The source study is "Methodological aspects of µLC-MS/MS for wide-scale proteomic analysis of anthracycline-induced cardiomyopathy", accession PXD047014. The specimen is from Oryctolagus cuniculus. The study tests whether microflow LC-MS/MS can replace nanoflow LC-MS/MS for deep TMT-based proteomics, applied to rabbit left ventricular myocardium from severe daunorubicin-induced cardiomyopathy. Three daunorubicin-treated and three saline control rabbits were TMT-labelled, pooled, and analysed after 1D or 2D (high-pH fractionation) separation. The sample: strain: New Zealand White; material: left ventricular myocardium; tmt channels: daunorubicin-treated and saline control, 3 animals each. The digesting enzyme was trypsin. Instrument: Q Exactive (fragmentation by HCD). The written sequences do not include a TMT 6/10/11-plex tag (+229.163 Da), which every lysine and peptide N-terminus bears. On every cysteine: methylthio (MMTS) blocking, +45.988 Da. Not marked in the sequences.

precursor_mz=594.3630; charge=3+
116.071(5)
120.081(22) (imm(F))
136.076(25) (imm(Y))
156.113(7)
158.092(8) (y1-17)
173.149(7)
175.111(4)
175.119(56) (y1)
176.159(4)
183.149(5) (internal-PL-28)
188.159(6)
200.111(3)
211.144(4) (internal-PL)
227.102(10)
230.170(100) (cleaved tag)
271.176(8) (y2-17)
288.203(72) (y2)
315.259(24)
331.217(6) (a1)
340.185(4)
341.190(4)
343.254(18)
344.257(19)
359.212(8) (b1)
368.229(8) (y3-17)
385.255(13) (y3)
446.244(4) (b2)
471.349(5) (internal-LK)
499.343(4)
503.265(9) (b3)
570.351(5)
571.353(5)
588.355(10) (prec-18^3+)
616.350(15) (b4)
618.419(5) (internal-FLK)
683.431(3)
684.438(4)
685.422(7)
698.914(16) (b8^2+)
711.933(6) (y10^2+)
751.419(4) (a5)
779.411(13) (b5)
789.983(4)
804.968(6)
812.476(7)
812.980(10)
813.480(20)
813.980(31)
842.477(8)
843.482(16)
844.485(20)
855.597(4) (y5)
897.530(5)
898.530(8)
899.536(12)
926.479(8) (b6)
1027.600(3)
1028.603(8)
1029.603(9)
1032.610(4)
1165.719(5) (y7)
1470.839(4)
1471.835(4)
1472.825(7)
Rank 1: ESGLYFLKPLR, 99%
Theoretical neutral mass: 1780.0653 Da
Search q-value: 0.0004
Species: Oryctolagus cuniculus
Measured neutral mass: 1780.067 Da